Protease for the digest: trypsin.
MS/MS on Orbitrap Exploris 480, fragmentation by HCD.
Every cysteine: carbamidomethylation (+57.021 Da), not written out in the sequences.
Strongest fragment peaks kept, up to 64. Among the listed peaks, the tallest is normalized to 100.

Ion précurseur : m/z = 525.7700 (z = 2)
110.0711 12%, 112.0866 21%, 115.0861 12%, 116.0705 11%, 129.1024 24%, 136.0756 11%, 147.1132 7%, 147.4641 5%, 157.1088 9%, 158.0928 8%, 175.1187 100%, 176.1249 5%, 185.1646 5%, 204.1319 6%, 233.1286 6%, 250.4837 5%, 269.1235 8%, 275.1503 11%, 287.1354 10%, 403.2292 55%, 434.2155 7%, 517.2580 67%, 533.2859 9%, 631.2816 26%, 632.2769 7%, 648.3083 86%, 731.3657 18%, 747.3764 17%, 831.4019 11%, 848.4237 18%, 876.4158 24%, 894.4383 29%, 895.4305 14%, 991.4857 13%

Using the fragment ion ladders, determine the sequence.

Precursor at m/z 525.7700 and 2+, hence neutral mass 1049.525 Da.

y ions, from the C-terminus, starting at water plus a proton (19.018):
y1 175.1187: +156.1009 = R
y3 403.2292: +228.1105 = tentatively D + L/I, or E + V, or M + P, order unknown
y ion 731.3657: +328.1365 = an open gap
y ion 894.4383: +163.0726 = Y
Going from the last y ion to the whole peptide (MH+): 156.09 = R

b series, reading in from the N-terminus, initial value a proton (1.007):
b ion 434.2155: +433.2082 = an open gap
b ion 533.2859: +99.0704 = V
b ion 648.3083: +115.0224 = D
b ion 747.3764: +99.0681 = V
b ion 876.4158: +129.0394 = E
MH+ minus water minus the last b ion: 156.11 = R

Between the cleavages of b 434.2155 and y 731.3657, by the precursor mass: 114.04 = N

Match: RYNVDVER, calculated mass 1049.525 Da.

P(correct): 0.99
What each peak is: 112.0866 -> immonium R-NH3, 136.0756 -> immonium Y, 157.1088 -> y1-H2O, 158.0928 -> y1-NH3, 175.1187 -> y1, 287.1354 -> y2-NH3, 403.2292 -> y3, 434.2155 -> b3, 517.2580 -> prec-NH3++, 533.2859 -> b4, 631.2816 -> b5-NH3, 648.3083 -> b5, 731.3657 -> y6, 747.3764 -> b6, 848.4237 -> a7, 876.4158 -> b7, 894.4383 -> y7